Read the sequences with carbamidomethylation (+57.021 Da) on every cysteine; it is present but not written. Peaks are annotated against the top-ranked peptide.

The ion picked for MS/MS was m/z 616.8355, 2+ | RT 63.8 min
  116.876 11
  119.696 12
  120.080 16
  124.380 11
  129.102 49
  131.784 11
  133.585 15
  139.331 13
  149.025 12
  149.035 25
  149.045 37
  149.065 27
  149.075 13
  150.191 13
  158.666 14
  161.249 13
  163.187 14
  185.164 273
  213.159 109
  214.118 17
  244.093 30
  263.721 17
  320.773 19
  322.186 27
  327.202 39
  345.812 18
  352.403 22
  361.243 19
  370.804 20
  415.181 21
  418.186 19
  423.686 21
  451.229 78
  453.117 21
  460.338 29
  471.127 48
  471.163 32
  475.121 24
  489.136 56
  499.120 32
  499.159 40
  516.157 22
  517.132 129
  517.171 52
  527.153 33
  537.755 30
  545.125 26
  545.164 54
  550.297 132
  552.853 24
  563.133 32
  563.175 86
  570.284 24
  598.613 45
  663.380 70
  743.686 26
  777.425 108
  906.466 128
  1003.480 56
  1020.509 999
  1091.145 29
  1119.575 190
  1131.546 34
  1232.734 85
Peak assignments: 322.186 [y2 +RF], 451.229 [y3 +E], 550.297 [y4 +V], 663.380 [y5 +L], 777.425 [y6 +N], 906.466 [y7 +E], 1020.509 [y8 +N], 1119.575 [y9 +V], 213.159 [b2 +IV], 327.202 [b3 +N], 570.284 [b5 +EN], 1003.480 [y8-NH3], 185.164 [a2], 214.118 [int. VN], 244.093 [int. NE], 120.080 [immonium F]
Best candidate: IVNENLVERF
Estimated confidence: 0.99
Not ruled out: none
Chemical formula: C55H89N15O17; Theoretical neutral mass: 1231.6561 Da; Bond coverage: 8 of 9; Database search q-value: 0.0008; Neutral mass: 1231.656 Da; Stretches of unproven order: R9-F10

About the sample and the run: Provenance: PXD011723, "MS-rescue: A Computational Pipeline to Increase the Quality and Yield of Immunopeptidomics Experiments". Taxon: Homo sapiens. Recorded for this sample: strain: Jurkat; material: cells; health: T-cell acute lymphoblastic leukemia; treatment: lysis with Triton X-100; dose: 0.113% (w/v); detergent concentration: high relative to critical micelle concentration; extract: HLA class I immunoprecipitation (W6/32); fraction: pooled odd fractions. These peptides were analyzed without prior protease digestion. Instrument: Orbitrap Fusion Lumos.